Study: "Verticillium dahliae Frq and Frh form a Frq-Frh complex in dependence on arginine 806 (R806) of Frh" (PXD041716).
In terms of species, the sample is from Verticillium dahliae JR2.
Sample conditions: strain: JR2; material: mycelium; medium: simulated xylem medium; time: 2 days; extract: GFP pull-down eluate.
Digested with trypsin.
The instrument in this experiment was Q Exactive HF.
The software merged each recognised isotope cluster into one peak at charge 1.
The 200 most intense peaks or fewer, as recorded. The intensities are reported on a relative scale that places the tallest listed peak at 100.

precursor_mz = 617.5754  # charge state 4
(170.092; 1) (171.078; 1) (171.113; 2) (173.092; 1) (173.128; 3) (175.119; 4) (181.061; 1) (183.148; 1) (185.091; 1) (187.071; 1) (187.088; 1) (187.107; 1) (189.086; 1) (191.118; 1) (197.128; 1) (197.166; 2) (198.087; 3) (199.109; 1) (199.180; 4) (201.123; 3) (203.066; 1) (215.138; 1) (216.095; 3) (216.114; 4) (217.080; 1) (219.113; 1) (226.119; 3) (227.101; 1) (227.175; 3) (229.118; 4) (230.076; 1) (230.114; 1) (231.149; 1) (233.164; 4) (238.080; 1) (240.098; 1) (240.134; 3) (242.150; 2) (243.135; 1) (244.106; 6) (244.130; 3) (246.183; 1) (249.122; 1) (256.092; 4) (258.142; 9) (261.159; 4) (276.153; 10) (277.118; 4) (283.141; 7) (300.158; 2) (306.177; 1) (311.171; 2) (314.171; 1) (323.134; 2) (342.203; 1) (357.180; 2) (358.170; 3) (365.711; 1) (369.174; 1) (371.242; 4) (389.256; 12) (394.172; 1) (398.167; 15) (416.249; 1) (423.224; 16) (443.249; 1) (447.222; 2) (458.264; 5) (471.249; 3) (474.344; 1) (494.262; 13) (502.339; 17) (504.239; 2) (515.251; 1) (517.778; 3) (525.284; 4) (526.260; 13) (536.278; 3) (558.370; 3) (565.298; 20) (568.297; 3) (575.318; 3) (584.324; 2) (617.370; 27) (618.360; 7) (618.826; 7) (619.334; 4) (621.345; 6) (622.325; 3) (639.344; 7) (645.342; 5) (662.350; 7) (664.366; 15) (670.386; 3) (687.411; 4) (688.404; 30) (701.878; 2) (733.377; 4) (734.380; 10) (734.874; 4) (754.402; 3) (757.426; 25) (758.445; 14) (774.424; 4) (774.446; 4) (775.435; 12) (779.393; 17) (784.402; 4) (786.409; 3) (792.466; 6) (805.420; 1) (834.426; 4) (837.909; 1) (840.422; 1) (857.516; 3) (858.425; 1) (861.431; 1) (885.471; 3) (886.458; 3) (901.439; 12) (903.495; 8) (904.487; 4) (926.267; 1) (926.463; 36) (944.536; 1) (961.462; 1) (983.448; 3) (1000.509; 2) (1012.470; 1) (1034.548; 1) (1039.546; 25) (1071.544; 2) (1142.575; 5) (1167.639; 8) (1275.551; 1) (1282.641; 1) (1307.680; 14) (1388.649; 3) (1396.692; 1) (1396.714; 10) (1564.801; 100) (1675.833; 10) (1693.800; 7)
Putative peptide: KFIIDASQPANDKIFDVAAFEK (prob. 0.99)
Modified residues: none
Molecular formula: C114H175N27O34
Calculated mass: 2466.2795 Da
Precursor mass error: -2.8 ppm
Share of listed intensity explained: 64%
Bond coverage: 16 of 21
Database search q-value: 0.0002
Source protein: 60S ribosomal protein L22 (BJF96_g2677, A0A2J8CB22)
Taxon: Verticillium dahliae
Residues whose order the peaks leave open: K1-I3, D5-A6, N11-D12, E21-K22
Explained peaks: 276.153 y2 | 423.224 y3 | 494.262 y4 | 565.298 y5 | 664.366 y6 | 779.393 y7 | 926.463 y8 | 1039.546 y9 | 1167.639 y10 | 584.324 y10 2+ | 1396.714 y12 | 734.380 y13 2+ | 1564.801 y14 | 389.256 b3 | 502.339 b4 | 688.404 b6 | 775.435 b7 | 903.495 b8 | 258.142 y2-H2O | 575.318 y10-H2O 2+ | 1675.833 y15-NH3 | 371.242 b3-H2O | 670.386 b6-H2O | 757.426 b7-H2O | 443.249 b8-H2O 2+ | 1282.641 b12-H2O | 474.344 a4 | 171.113 int. VA | 187.071 int. DA | 191.118 int. AF-CO | 199.180 int. II-CO | 201.123 int. ID-CO | 219.113 int. AF | 226.119 int. QP | 227.175 int. II | 229.118 int. ID | 230.076 int. ND | 233.164 int. FI-CO | 242.150 int. VAA | 244.130 int. DK | 249.122 int. FE-CO | 261.159 int. FI | 277.118 int. FE | 283.141 int. PAN | 300.158 int. IDA | 342.203 int. IID | 357.180 int. DVAA | 358.170 int. NDK | 398.167 int. PAND | 526.260 int. PANDK | 639.344 int. PANDKI